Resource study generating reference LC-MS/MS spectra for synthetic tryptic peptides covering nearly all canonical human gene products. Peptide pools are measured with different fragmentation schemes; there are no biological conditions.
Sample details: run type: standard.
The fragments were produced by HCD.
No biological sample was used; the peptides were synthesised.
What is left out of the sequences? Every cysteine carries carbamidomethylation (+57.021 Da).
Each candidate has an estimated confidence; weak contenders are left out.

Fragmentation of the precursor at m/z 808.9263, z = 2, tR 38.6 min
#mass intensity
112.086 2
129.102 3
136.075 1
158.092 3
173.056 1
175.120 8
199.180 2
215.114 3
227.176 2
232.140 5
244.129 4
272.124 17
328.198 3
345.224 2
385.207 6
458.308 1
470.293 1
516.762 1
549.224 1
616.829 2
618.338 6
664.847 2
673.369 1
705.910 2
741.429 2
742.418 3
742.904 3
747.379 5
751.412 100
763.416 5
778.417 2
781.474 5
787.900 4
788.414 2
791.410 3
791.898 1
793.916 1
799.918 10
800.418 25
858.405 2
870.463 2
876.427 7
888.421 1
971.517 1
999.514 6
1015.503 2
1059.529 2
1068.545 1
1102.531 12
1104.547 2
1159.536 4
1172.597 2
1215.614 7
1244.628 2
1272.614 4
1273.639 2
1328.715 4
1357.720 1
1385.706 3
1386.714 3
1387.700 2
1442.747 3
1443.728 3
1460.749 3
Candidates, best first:
- DGVLLSREECLLGR (prob. 0.99)
Modified residues: only the fixed ones
Calculated monoisotopic mass: 1615.8352 Da
Share of listed intensity explained: 85%
Backbone bonds with an ion: 12 of 13
Residues whose order the peaks leave open: L5-S6
Fragment ions:
- immonium R-NH3, 112.086
- y1-NH3, 158.092
- b2, 173.056
- y1, 175.120
- internal-LL-CO, 199.180
- y2-NH3, 215.114
- internal-LL, 227.176
- y2, 232.140
- a3, 244.129
- b3, 272.124
- y3-NH3, 328.198
- y3, 345.224
- b4, 385.207
- y4, 458.308
- y8 2+, 516.762
- y10 2+, 616.829
- y5, 618.338
- y11-NH3 2+, 664.847
- y11 2+, 673.369
- b7, 741.429
- y13-H2O 2+, 742.418
- y13-NH3 2+, 742.904
- y6, 747.379
- y13 2+, 751.412
- prec-H2O 2+, 799.918
- prec-NH3 2+, 800.418
- y7-H2O, 858.405
- b8, 870.463
- y7, 876.427
- a9, 971.517
- b9, 999.514
- y8-NH3, 1015.503
- y9-NH3, 1102.531
- b10, 1159.536
- y10-NH3, 1215.614
- a11, 1244.628
- b11, 1272.614
- y11-NH3, 1328.715
- a12, 1357.720
- b12, 1385.706
- b12 isotope, 1386.714
- b13, 1442.747